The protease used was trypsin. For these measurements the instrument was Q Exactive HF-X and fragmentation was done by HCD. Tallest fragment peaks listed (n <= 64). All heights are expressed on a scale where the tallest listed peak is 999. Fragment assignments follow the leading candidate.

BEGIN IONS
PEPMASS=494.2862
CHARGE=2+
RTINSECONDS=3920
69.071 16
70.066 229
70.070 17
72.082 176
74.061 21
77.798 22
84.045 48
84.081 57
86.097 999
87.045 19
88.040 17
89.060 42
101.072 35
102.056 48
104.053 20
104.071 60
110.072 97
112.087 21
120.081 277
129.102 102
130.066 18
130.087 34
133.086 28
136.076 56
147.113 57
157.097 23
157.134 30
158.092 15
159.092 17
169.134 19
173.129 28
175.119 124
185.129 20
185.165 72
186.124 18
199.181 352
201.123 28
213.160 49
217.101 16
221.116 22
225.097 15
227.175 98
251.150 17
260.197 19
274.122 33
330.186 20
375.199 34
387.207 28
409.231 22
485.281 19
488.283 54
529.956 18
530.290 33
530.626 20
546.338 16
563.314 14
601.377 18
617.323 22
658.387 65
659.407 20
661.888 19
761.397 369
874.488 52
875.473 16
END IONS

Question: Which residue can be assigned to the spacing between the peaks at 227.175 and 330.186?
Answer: Spacing 103.011 -> cysteine (C), residue mass 103.009.

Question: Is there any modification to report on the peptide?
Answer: No modification to report.

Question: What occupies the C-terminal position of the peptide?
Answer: R, arginine.

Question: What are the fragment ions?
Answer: 84.05: immonium E-H2O, 86.10: immonium L/I, 102.06: immonium E, 112.09: immonium R-NH3, 157.13: internal LA-CO, 158.09: y1-NH3, 175.12: y1, 185.13: internal LA, 199.18: a2, 217.10: internal LC, 227.18: b2, 274.12: internal LCG, 330.19: b3, 375.20: y3, 387.21: b4, 485.28: parent-H2O^2, 488.28: y4, 658.39: y6, 761.40: y7, 874.49: y8

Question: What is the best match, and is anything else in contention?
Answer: LLCGLLAER (99%)

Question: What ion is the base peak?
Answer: m/z 86.097 is labelled immonium L/I, which refers to the immonium ion of leucine or isoleucine.